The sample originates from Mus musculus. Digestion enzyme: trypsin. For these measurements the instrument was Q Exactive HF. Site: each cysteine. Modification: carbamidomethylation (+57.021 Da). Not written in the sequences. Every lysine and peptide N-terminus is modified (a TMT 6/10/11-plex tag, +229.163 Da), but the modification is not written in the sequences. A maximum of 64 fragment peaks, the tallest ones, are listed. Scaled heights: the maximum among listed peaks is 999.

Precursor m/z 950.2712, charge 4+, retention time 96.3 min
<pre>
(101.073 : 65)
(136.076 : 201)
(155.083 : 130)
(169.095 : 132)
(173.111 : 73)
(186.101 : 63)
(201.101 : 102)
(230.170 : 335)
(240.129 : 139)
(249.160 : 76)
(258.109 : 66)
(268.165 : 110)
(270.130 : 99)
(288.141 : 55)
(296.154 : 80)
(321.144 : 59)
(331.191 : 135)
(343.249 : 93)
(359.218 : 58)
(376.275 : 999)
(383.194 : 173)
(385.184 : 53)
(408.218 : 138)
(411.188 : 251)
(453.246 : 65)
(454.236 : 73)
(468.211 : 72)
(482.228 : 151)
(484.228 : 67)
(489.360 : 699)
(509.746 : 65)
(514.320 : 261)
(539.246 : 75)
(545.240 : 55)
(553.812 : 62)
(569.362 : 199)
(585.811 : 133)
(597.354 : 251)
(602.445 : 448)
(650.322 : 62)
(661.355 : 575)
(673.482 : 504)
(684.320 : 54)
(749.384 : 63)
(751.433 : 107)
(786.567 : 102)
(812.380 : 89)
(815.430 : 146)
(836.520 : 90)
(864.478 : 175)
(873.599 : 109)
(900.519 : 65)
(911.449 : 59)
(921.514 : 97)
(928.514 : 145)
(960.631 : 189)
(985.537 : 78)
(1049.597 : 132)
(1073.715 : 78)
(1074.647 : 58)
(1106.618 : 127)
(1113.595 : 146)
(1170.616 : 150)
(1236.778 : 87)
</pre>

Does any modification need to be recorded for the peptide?
Yes, the peptide is modified: oxidation on M5.

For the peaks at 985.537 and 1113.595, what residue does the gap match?
For a gap of 128.058, the match is glutamine (Q), with residue mass 128.059.

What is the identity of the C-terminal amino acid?
Lysine [K].

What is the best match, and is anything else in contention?
LGGGM[+15.9949]PGLGQGPPTDAPAVDTAEQVYISSLALLK
Match confidence: very strong

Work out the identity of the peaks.
101.073: imm. Q, 136.076: imm. Y, 155.083: PG internal, 169.095: AP internal, 230.170: whole tag, 258.109: EQ internal, 268.165: PGL internal, 376.275: y1, 383.194: PAVD internal, 411.188: PPTD internal, 453.246: PGLGQ internal, 482.228: PPTDA internal, 489.360: y2, 514.320: b4, 597.354: b5-CH4SO, 602.445: y3, 661.355: b5, 673.482: y4, 751.433: b7-CH4SO, 786.567: y5, 815.430: b7, 873.599: y6, 900.519: a8, 928.514: b8, 960.631: y7, 985.537: b9, 1049.597: b10-CH4SO, 1073.715: y8, 1106.618: b11-CH4SO, 1113.595: b10, 1170.616: b11, 1236.778: y9